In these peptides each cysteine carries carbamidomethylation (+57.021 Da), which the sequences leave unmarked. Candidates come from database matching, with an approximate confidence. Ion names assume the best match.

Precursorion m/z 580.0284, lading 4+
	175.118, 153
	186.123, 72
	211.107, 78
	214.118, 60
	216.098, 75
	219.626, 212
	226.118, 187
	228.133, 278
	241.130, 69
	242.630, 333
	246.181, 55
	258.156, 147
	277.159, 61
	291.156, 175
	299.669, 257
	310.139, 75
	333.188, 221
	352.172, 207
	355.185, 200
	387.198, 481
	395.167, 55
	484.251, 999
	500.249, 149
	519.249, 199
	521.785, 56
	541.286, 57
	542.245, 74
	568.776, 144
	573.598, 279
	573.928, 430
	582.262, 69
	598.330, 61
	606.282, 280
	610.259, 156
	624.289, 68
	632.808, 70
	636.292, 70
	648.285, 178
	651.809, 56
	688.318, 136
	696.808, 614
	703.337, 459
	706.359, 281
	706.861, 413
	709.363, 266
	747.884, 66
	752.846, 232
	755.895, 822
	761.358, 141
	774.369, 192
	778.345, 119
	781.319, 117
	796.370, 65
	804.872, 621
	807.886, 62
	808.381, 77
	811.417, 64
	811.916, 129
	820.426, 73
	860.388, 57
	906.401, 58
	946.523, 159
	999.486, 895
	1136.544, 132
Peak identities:
175.118  y1
216.098  internal QS
226.118  internal PQ
241.130  b2-NH3
242.630  b4++
258.156  b2
291.156  b5++
333.188  y3
352.172  y7++
355.185  b6++
387.198  b3
395.167  internal EQH
484.251  b4
500.249  y10++
519.249  y5
568.776  y11++
606.282  y6
624.289  y12-NH3++
632.808  y12++
688.318  y13-H2O++
703.337  y7
709.363  b6
752.846  y14-NH3++
761.358  y14++
774.369  y8
804.872  y15++
807.886  b14++
808.381  b14++ 13C
860.388  y16-NH3++
999.486  y10
1136.544  y11
Best candidate: TREPPQSQEQHPQAPSGEGTR, 99%
Formula: C94H149N33O36 | Calculated mass: 2316.0843 Da | Share of listed intensity explained: 57% | Cleavages seen: 15 of 20 | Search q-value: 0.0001 | Protein: Transmembrane protein (TGGT1_220240, S7UH01) | Position in protein: 495-515 | Organism: Toxoplasma gondii | Precursor neutral mass: 2316.084 Da

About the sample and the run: The sample analysed here came from Toxoplasma gondii GT1. Digestion: trypsin. The spectra were recorded on Q Exactive Plus.